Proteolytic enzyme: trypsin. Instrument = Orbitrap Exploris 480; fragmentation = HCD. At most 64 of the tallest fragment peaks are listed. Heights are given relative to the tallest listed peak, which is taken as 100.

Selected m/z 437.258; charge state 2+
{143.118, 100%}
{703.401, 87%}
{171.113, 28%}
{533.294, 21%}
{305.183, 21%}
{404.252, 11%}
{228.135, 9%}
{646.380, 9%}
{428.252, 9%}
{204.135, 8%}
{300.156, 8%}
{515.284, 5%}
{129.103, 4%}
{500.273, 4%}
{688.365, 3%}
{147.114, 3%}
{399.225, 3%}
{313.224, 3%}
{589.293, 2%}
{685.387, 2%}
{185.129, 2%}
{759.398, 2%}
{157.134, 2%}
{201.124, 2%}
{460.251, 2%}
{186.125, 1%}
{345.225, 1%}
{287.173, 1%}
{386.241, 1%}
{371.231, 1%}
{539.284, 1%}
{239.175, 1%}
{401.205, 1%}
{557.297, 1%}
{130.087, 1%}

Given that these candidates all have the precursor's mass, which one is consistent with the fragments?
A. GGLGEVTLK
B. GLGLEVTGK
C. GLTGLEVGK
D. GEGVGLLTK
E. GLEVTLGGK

B.

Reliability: almost certain
Assignments:
147.11,y1 +K
204.14,y2 +G
305.18,y3 +T
404.25,y4 +V
533.29,y5 +E
646.38,y6 +L
703.40,y7 +G
171.11,b2 +GL
228.14,b3 +G
129.10,y1-H2O
130.09,y1-NH3
186.13,y2-H2O
287.17,y3-H2O
386.24,y4-H2O
515.28,y5-H2O
685.39,y7-H2O
143.12,a2
428.25,p-H2O++
201.12,internal-VT
300.16,internal-GLE
399.23,internal-GLEV